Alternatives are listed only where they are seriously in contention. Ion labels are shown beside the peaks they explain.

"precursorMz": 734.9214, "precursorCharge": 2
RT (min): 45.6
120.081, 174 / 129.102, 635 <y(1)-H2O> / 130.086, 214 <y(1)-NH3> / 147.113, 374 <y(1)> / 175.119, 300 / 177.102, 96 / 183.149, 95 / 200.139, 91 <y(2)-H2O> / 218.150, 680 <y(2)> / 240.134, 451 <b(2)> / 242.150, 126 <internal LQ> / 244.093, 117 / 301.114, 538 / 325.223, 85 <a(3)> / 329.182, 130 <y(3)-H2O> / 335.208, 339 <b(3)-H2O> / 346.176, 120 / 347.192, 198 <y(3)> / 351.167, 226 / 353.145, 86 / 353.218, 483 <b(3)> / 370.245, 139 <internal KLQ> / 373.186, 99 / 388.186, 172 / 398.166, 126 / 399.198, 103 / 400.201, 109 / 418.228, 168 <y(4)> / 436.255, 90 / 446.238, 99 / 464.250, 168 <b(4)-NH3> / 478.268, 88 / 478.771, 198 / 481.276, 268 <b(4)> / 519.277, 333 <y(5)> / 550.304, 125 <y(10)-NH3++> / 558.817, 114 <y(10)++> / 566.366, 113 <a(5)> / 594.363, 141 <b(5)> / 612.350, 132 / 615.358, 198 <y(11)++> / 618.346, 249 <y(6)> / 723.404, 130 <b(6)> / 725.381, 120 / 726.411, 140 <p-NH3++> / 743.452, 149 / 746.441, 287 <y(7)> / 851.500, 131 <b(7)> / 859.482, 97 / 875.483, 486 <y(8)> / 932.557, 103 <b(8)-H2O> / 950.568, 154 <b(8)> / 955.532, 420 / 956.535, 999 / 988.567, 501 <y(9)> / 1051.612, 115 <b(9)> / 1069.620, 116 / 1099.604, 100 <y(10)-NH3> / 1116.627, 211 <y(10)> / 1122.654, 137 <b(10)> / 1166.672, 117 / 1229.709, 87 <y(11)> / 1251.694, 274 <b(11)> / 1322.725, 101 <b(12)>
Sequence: [Gln->pyro-Glu]-QKLQLEKVTAEAK - 0.99
Modifications: cyclisation to pyroglutamate on the N-terminus; Theoretical neutral mass: 1467.8297 Da; Precursor mass error: -1.0 ppm; Backbone bonds with an ion: 11 of 12

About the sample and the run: The material is from Homo sapiens. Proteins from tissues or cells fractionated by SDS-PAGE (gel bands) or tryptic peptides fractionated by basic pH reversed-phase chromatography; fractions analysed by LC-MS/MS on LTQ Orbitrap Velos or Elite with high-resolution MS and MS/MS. The sample: clinical group: histologically normal; time: fetal; material: gut; extract: basic reversed-phase peptide fractionation; method: basic reversed-phase fractionation, LTQ Orbitrap Elite; fraction: 13. The sample was digested using trypsin. Fragmentation mode: HCD.